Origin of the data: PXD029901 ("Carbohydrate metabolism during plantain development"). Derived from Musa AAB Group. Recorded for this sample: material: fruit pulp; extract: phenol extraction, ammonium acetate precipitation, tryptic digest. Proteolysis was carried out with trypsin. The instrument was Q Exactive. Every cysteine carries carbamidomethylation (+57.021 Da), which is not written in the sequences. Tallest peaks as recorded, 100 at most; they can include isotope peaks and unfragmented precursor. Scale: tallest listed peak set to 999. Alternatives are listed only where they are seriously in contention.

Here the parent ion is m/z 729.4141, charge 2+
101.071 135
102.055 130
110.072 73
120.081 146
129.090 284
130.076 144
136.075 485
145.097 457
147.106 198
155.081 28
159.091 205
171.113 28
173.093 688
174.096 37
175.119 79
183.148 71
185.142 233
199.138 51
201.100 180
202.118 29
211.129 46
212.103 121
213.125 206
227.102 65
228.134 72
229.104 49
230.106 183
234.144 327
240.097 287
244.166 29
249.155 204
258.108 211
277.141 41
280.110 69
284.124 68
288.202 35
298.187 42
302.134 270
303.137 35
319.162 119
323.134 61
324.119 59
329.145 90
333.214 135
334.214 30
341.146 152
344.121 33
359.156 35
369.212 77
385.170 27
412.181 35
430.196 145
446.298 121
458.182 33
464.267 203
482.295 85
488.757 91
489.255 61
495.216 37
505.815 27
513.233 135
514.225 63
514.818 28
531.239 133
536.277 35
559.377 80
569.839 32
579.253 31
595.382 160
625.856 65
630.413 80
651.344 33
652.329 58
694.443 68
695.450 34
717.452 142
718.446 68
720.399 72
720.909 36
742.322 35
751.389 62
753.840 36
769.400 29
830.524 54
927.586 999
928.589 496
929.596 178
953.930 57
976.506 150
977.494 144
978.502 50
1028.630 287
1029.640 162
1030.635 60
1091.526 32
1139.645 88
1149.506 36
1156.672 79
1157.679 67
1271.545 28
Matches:
1) TAEQTPLSALLVSK (99%)
Modifications: none
Elemental formula: C64H112N16O22
Calculated mass: 1456.8137 Da
Error: -0.0 ppm
Share of listed intensity explained: 57%
Precursor neutral mass: 1456.814 Da
Stretches of unproven order: T1-A2, S13-K14
Explained peaks: 234.144: y2, 333.214: y3, 446.298: y4, 559.377: y5, 630.413: y6, 717.452: y7, 830.524: y8, 927.586: y9, 1028.630: y10, 514.818: y10 2+, 1156.672: y11, 173.093: b2, 302.134: b3, 430.196: b4, 531.239: b5, 505.815: y10-H2O 2+, 1139.645: y11-NH3, 569.839: y11-H2O 2+, 155.081: b2-H2O, 284.124: b3-H2O, 412.181: b4-H2O, 513.233: b5-H2O, 145.097: a2, 720.399: p-H2O 2+, 720.909: p-NH3 2+, 240.097: int EQ-H2O, 258.108: int EQ, 329.145: int AEQ, 341.146: int EQT-H2O, 359.156: int EQT, 369.212: int PLSA, 482.295: int PLSAL, 595.382: int PLSALL, 101.071: immonium Q, 102.055: immonium E, 174.096: b2 13C, 303.137: b3 13C, 334.214: y3 13C, 928.589: y9 13C, 929.596: y9 13C2, 1029.640: y10 13C, 1030.635: y10 13C2, 1157.679: y11 13C